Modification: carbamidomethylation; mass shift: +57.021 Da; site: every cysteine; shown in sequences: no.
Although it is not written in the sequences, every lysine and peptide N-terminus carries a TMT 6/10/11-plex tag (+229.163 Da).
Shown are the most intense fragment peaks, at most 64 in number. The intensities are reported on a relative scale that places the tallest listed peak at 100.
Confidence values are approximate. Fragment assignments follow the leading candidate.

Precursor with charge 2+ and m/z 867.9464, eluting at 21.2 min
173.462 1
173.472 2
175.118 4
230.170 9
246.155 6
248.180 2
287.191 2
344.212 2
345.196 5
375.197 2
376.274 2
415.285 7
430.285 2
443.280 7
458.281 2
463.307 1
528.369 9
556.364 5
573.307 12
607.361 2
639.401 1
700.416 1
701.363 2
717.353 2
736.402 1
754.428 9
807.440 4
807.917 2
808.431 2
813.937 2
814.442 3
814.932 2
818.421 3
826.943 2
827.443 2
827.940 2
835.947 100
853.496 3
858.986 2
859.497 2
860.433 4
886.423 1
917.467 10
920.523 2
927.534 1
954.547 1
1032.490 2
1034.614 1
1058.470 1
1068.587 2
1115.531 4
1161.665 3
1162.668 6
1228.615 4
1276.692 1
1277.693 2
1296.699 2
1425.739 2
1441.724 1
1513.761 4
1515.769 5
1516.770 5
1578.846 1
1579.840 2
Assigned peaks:
y1 175.118
y2 246.155
y3 375.197
y6 717.353
y8 917.467
y9 1032.490
b1 287.191
b2 344.212
b3 443.280
b4 556.364
b6 818.421
y10-CH4SO 1115.531
y11-CH4SO 1228.615
b5-CH4SO 639.401
b6-CH4SO 754.428
b7-CH4SO 853.496
b8-CH4SO 954.547
b9-CH4SO 1068.587
b11-CH4SO 1296.699
b12-CH4SO 1425.739
a3 415.285
a4 528.369
prec-CH4SO^2 835.947
cleaved tag 230.170
Possible identities:
- GGVIM[+15.9949]DVTNVEEAR - 0.99
Modified residues: oxidation on M5
Elemental formula: C69[13C]4H124N19[15N]O26S
Theoretical neutral mass: 1733.8821 Da
Mass error: -2.2 ppm
Cleavages seen: 10 of 13
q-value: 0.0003
Protein match: pyridoxal 5'-phosphate synthase (glutamine hydrolyzing) (CTHT_0037170, G0S7V9)
Position in protein: 29-42
Protein's organism: Chaetomium thermophilum
Observed mass: 1733.878 Da

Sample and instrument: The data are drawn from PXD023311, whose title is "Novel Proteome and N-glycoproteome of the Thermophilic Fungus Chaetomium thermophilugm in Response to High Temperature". The biological source of the sample is Thermochaetoides thermophila. Recorded for this sample: strain: CGMCC 3.17990; material: mycelium; medium: CCM medium; time: 3 days growth; temperature: 30, 50 and 55 °C mixed in one TMT set; fraction: 8. The peptides come from proteins digested with trypsin. Which instrument and fragmentation? Q Exactive Plus and HCD.